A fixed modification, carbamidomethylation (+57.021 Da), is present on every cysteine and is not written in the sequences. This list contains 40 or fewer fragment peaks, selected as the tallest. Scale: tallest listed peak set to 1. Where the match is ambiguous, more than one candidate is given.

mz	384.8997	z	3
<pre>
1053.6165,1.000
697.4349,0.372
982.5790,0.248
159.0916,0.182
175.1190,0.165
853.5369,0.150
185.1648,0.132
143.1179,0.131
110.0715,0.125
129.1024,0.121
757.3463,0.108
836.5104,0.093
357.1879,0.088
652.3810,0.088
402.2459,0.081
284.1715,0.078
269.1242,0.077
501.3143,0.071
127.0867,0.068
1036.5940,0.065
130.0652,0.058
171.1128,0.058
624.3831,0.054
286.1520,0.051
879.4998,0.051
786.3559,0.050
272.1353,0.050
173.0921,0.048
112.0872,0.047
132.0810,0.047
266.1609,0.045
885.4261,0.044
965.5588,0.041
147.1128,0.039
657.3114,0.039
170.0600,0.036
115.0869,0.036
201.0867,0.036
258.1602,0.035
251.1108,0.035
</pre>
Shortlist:
  VAERPVVLNR (99%)
Chemical formula: C50H89N17O14 | Calculated monoisotopic mass: 1151.6775 Da | Precursor error: -0.2 ppm | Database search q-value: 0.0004
Fragment ions: 1053.6165 y9 | 697.4349 y6 | 982.5790 y8 | 175.1190 y1 | 853.5369 y7 | 143.1179 a2 | 836.5104 y7-NH3 | 357.1879 AER internal | 652.3810 b6 | 402.2459 y3 | 501.3143 y4 | 1036.5940 y9-NH3 | 171.1128 b2 | 624.3831 a6 | 286.1520 ER internal | 272.1353 y2-NH3 | 173.0921 AE-CO internal | 112.0872 imm(R-NH3) | 965.5588 y8-NH3 | 201.0867 AE internal

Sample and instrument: Organisms in this study: Spodoptera frugiperda and Trichoplusia ni. Proteolytic enzyme: trypsin. The software merged each recognised isotope cluster into one peak at charge 1.